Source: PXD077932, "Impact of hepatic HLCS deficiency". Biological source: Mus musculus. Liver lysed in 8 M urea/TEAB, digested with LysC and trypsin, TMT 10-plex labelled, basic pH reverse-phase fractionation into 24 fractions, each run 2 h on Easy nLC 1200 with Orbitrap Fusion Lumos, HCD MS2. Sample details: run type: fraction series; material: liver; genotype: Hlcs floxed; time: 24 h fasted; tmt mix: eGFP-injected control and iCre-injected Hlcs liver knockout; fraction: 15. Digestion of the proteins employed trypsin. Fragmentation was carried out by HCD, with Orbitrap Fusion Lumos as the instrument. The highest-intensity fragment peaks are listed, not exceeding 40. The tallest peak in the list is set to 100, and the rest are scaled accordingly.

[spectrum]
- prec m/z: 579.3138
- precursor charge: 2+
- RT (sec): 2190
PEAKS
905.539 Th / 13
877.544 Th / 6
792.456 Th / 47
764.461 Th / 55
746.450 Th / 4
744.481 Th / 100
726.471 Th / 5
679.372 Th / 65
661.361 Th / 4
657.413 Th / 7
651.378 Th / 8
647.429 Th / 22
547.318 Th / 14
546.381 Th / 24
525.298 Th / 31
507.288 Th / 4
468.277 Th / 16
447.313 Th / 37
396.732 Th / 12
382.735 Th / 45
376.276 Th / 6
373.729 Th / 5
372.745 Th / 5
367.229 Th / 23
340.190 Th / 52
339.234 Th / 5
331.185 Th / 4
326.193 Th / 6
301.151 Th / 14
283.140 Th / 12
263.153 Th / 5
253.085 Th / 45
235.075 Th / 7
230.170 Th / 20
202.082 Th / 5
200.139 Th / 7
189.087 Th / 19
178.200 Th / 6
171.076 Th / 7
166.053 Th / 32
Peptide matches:
  [TMT6plex]-HTGPGILSM[Oxidation] | 75%
  [TMT6plex]-HTGPGLLSM[Oxidation] | 20%
Neutral mass: 1156.613 Da
Interpreted peaks (top candidate):
| m/z | ion |
|---|---|
| 166.053 | y1 |
| 189.087 | y2-CH4SO |
| 230.170 | intact tag |
| 235.075 | y2-H2O |
| 253.085 | y2 |
| 331.185 | b5-H2O++ |
| 339.234 | a1 |
| 340.190 | b5++ |
| 367.229 | b1 |
| 396.732 | b6++ |
| 468.277 | b2 |
| 507.288 | b3-H2O |
| 525.298 | b3 |
| 651.378 | a5 |
| 661.361 | b5-H2O |
| 679.372 | b5 |
| 764.461 | a6 |
| 792.456 | b6 |
| 877.544 | a7 |
| 905.539 | b7 |